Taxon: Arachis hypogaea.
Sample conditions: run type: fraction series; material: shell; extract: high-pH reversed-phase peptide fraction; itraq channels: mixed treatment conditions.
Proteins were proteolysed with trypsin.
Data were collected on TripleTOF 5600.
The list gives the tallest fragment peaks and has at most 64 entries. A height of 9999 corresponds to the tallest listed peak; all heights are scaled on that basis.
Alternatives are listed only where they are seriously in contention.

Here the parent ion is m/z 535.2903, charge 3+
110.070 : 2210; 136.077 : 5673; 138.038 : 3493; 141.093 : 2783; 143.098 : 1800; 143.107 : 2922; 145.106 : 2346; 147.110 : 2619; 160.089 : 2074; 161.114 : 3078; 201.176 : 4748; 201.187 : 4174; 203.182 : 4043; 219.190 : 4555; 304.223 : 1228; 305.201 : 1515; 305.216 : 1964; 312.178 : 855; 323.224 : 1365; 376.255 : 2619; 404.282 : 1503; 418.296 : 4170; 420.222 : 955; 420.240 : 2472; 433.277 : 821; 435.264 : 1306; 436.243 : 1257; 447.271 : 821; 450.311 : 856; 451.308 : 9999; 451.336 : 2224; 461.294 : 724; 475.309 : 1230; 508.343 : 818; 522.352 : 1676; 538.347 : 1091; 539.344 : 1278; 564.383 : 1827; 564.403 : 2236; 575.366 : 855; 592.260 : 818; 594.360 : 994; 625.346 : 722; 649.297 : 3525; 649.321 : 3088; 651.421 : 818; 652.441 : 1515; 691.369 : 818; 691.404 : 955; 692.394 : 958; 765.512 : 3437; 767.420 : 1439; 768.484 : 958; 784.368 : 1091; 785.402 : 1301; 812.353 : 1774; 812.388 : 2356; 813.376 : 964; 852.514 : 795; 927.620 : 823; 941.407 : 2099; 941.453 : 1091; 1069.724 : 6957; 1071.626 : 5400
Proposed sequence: [+304.2054]-N[+0.9840]DGGYEVIK[+304.2054]
Conf.: 40%
Precursor neutral mass: 1602.849 Da
Fragment annotation: 564.40: y(2) | 420.24: b(1) | 649.32: b(4) | 812.39: b(5) | 941.41: b(6) | 136.08: Imm-Y | 305.22: whole tag